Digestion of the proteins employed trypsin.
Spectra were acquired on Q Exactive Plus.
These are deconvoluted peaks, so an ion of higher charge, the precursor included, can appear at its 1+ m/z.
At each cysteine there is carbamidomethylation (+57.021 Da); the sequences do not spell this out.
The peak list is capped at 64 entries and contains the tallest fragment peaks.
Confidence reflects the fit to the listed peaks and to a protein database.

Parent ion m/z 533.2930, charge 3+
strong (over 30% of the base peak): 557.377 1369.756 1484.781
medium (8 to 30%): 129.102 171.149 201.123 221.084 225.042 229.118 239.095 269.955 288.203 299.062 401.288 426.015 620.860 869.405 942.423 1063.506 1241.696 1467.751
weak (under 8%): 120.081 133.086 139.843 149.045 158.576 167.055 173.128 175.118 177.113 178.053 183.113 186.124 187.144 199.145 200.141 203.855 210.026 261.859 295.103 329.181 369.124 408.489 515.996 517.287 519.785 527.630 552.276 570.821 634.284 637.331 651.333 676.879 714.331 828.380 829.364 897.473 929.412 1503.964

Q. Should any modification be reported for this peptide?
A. No modifications to list.

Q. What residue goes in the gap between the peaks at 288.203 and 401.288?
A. With a residue mass of 113.084, leucine or isoleucine (L/I) matches the gap of 113.085.

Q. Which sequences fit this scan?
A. LDEGRAGENVGVLLR [99%]

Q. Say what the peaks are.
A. 1484.781 is y14 | 1369.756 is y13 | 557.377 is y5 | 942.423 is b9 | 620.860 is y12 2+ | 201.123 is a2 | 1467.751 is y14-NH3 | 229.118 is b2 | 288.203 is y2 | 401.288 is y3 | 175.118 is y1 | 828.380 is b8

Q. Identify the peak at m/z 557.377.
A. m/z 557.377, ion y5, the last 5 residues (GVLLR), charge 1+.

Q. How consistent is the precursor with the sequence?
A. Computed m/z 533.2934, giving -0.7 ppm error.

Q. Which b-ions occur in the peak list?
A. b2, b8 and b9.

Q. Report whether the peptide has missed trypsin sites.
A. 1; cleavage was missed after R5.